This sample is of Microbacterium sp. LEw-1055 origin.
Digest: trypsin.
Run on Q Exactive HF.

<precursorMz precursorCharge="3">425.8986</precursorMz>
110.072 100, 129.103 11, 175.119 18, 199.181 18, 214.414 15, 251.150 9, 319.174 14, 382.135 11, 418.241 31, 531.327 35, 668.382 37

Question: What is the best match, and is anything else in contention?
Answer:
- LLDEHHLVGSR: almost certain, 99%

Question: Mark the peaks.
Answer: 110.072: H immonium, 668.382: y_6, 531.327: y_5, 418.241: y_4, 175.119: y_1, 199.181: a_2, 319.174: y_3, 382.135: int(DEH), 251.150: int(HL)

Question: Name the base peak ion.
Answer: At m/z 110.072 the ion is H immonium, which denotes the immonium ion of histidine.